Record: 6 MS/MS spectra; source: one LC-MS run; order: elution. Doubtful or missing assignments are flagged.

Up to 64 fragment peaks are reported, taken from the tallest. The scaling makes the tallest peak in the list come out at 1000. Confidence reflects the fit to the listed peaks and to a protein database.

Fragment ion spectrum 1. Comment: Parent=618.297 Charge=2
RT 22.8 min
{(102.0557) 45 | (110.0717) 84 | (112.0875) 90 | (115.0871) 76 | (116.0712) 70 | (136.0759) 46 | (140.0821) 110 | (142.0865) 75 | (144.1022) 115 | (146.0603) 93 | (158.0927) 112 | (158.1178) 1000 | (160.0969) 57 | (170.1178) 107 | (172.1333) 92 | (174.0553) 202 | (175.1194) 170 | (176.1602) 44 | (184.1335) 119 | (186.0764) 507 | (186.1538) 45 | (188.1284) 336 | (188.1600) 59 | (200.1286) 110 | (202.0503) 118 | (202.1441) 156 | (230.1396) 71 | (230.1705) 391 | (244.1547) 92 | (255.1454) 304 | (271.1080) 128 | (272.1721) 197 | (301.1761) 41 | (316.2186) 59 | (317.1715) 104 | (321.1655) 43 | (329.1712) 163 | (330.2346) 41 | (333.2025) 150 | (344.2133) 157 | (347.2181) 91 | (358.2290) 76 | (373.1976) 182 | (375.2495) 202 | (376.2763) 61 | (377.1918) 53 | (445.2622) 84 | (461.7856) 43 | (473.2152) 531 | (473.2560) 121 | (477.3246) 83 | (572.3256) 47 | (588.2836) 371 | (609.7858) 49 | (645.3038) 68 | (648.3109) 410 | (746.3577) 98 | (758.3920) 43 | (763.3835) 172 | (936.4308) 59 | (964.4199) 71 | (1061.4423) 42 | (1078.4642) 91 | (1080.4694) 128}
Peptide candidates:
#1 [TMT6plex]-NEDGTW[Dioxidation]PR (90%)
PTMs: a TMT 6/10/11-plex tag on the N-terminus and dioxidation on W6; Order taken from the database: none
Fragment assignments: 102.0557 imm. E | 112.0875 imm. R-NH3 | 158.0927 y1-NH3 | 175.1194 y1 | 230.1705 whole tag | 255.1454 y2-NH3 | 272.1721 y2 | 316.2186 a1 | 344.2133 b1 | 445.2622 a2 | 473.2152 y3-NH3 | 473.2560 b2 | 588.2836 b3 | 609.7858 precursor-NH3^2 | 645.3038 b4 | 648.3109 y5 | 746.3577 b5 | 936.4308 a6 | 964.4199 b6

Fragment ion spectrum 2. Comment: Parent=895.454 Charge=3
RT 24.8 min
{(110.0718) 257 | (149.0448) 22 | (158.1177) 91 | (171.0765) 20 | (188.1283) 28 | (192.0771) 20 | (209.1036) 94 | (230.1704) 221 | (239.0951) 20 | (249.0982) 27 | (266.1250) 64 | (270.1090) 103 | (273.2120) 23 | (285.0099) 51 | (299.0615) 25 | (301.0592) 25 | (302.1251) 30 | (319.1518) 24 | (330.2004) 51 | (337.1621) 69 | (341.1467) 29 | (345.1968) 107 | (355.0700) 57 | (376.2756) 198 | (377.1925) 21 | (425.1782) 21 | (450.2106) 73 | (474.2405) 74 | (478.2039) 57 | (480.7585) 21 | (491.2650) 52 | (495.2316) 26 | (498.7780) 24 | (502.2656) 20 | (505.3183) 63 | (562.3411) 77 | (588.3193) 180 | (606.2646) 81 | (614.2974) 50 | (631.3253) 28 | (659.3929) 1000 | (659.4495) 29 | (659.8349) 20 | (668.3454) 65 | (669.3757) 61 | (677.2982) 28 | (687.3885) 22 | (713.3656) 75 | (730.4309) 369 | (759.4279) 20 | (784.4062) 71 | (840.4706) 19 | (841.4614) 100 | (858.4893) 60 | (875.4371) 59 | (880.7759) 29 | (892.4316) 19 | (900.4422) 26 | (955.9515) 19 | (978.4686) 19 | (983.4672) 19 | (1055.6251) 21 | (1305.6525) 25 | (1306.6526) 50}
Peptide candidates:
#1 [TMT6plex]-DERVASTGSGASPGDAHQAPGEK[TMT6plex] isolated at M+2 (90%)
PTMs: a TMT 6/10/11-plex tag on the N-terminus and a TMT 6/10/11-plex tag on K23; From protein: Synemin (Synm, Q70IV5); Order taken from the database: R3-S12, P13-H17
Fragment assignments: 110.0718 imm. H | 209.1036 int(AH) | 230.1704 whole tag | 266.1250 int(HQ) | 270.1090 int(PGD) | 330.2004 y4^2 | 337.1621 int(AHQ) | 341.1467 int(PGDA) | 345.1968 b1 | 376.2756 y1 | 474.2405 b2 | 478.2039 int(PGDAH) | 505.3183 y2 | 562.3411 y3 | 606.2646 int(PGDAHQ) | 659.3929 y4 | 659.8349 y11-NH3^2 | 668.3454 y11^2 | 730.4309 y5 | 840.4706 y6-H2O | 841.4614 y6-NH3 | 858.4893 y6

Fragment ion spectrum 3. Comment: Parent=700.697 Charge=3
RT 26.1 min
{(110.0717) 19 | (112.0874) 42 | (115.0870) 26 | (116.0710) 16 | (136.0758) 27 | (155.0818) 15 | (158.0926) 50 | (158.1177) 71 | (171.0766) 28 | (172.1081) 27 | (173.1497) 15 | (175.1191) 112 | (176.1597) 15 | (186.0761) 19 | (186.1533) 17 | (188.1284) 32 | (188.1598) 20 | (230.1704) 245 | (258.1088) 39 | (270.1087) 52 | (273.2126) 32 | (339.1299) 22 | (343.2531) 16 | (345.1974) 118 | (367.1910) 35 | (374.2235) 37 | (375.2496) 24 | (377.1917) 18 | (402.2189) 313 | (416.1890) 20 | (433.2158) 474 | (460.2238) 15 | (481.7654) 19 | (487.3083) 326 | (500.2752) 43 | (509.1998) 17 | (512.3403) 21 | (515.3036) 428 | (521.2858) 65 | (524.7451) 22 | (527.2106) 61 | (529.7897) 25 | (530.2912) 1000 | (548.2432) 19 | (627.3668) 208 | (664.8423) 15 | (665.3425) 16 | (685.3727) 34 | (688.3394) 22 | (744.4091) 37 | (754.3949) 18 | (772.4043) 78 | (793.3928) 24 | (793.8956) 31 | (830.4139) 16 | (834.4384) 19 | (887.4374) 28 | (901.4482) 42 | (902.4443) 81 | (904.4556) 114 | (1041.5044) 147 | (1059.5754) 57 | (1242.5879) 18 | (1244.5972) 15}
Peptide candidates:
#1 [TMT6plex]-DGIP[Oxidation]GSPGDPGK[TMT6plex]DGGSGR (75%)
Fragment assignments: 112.0874 imm. R-NH3 | 155.0818 int(PG) | 158.0926 y1-NH3 | 171.0766 int(P[Oxidation]G) | 175.1191 y1 | 230.1704 whole tag | 258.1088 int(P[Oxidation]GS) | 270.1087 int(PGD) | 345.1974 b1 | 374.2235 a2 | 402.2189 b2 | 416.1890 y5-NH3 | 433.2158 y5 | 481.7654 y8^2 | 487.3083 a3 | 512.3403 int(PGK[TMT6plex]) | 515.3036 b3 | 521.2858 y9-H2O^2 | 527.2106 int(P[Oxidation]GSPGD) | 530.2912 y9^2 | 548.2432 y6 | 627.3668 int(DPGK[TMT6plex]) | 664.8423 y12^2 | 665.3425 y12^2+i | 685.3727 b5 | 744.4091 a6 | 754.3949 b6-H2O | 772.4043 b6 | 793.3928 y15^2 | 793.8956 y15^2+i | 834.4384 b13^2 | 1041.5044 b9 | 1059.5754 y9

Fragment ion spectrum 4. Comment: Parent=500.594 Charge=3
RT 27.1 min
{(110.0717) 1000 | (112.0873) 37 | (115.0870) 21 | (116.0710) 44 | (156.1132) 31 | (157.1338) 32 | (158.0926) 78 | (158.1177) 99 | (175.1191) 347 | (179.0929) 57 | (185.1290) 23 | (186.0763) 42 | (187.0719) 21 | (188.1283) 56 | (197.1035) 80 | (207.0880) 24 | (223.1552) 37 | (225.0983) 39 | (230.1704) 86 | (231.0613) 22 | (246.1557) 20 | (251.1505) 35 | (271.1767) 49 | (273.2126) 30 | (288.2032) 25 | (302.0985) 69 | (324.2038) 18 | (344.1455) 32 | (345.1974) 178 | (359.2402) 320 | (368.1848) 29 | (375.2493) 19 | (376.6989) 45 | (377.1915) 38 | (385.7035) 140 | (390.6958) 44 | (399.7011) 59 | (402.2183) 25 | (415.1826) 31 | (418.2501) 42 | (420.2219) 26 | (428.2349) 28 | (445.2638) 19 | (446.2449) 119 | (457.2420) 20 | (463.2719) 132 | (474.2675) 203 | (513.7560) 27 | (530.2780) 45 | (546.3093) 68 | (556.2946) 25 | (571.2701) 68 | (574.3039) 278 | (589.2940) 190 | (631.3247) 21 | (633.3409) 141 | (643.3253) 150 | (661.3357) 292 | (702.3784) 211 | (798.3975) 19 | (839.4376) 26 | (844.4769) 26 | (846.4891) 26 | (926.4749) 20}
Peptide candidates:
#1 [TMT6plex]-DTQSHLDDALR (75%)
Fragment assignments: 110.0717 imm. H | 112.0873 imm. R-NH3 | 157.1338 int(AL-CO) | 158.0926 y1-NH3 | 175.1191 y1 | 185.1290 int(AL) | 187.0719 int(DA) | 197.1035 int(SH-CO) | 207.0880 int(SH-H2O) | 223.1552 int(HL-CO) | 225.0983 int(SH) | 230.1704 whole tag | 231.0613 int(DD) | 251.1505 int(HL) | 271.1767 y2-NH3 | 288.2032 y2 | 302.0985 int(DDA) | 344.1455 int(LDD) | 345.1974 b1 | 359.2402 y3 | 390.6958 b5-H2O^2 | 399.7011 b5^2 | 415.1826 int(LDDA) | 418.2501 a2 | 420.2219 y7^2 | 428.2349 b2-H2O | 446.2449 b2 | 457.2420 y4-NH3 | 474.2675 y4 | 513.7560 b7^2 | 546.3093 a3 | 556.2946 b3-H2O | 571.2701 b8^2 | 574.3039 b3 | 589.2940 y5 | 633.3409 a4 | 643.3253 b4-H2O | 661.3357 b4 | 702.3784 y6 | 798.3975 b5 | 839.4376 y7 | 926.4749 y8

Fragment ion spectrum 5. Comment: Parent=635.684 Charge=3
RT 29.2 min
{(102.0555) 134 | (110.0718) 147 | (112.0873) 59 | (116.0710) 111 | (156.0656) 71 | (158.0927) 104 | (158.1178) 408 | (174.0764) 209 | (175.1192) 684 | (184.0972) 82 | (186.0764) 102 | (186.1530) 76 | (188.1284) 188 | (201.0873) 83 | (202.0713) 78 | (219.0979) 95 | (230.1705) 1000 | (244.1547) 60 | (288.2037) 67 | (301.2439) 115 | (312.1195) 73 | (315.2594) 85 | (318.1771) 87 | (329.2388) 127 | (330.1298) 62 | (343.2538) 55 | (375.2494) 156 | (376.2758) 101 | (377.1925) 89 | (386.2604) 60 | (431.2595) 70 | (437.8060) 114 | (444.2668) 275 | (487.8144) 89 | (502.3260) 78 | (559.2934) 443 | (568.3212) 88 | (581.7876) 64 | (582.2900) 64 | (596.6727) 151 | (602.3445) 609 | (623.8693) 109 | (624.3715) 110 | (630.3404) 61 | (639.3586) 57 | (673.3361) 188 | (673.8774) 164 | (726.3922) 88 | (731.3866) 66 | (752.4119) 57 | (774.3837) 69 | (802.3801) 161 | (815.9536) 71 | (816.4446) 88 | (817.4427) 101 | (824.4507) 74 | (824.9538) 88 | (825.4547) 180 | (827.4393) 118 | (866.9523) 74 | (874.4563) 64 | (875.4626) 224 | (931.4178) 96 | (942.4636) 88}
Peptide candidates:
#1 [TMT6plex]-VDDNEETIK[Succinyl]K[TMT6plex]R (50%)
Fragment assignments: 102.0555 imm. E | 112.0873 imm. R-NH3 | 158.0927 y1-NH3 | 175.1192 y1 | 230.1705 whole tag | 301.2439 a1 | 329.2388 b1 | 444.2668 b2 | 487.8144 y5^2 | 559.2934 b3 | 673.3361 b4 | 673.8774 y8^2 | 731.3866 y9^2 | 774.3837 a5 | 802.3801 b5 | 931.4178 b6

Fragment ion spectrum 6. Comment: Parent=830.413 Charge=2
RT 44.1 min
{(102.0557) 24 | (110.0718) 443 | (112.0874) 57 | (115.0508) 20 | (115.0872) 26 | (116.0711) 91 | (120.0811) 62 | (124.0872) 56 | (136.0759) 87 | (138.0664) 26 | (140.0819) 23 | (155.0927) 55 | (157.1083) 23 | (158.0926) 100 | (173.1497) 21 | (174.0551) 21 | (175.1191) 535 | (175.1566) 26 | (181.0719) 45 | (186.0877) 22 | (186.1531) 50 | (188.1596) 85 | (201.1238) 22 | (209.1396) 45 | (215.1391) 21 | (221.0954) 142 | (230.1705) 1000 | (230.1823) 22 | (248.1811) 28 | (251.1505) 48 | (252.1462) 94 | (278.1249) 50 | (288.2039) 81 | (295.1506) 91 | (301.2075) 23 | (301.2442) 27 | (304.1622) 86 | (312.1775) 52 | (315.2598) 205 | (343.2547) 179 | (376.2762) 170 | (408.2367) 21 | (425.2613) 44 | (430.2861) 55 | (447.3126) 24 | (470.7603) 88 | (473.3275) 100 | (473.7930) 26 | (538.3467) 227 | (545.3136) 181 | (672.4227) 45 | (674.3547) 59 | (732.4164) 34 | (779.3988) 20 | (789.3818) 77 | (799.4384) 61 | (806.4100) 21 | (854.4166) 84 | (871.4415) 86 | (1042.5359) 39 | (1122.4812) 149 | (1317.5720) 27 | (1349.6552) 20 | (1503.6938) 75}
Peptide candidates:
#1 [TMT6plex]-ISDEDW[Dioxidation]DIIHR (90%)
PTMs: a TMT 6/10/11-plex tag on the N-terminus and dioxidation on W6; From protein: Peroxisomal multifunctional enzyme type 2 (Hsd17b4, P51660); Order taken from the database: W6-D7
Fragment assignments: 102.0557 imm. E | 110.0718 imm. H | 112.0874 imm. R-NH3 | 157.1083 y1-H2O | 158.0926 y1-NH3 | 175.1191 y1 | 230.1705 whole tag | 251.1505 int(IH) | 295.1506 y2-NH3 | 312.1775 y2 | 315.2598 a1 | 343.2547 b1 | 408.2367 y3-NH3 | 425.2613 y3 | 430.2861 b2 | 538.3467 y4 | 545.3136 b3 | 674.3547 b4 | 789.3818 b5 | 854.4166 y6-NH3 | 871.4415 y6 | 1122.4812 b7 | 1317.5720 y10

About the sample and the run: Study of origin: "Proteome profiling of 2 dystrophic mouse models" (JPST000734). organism=Mus musculus. Cleavage enzyme: trypsin. Measured on Q Exactive (HCD).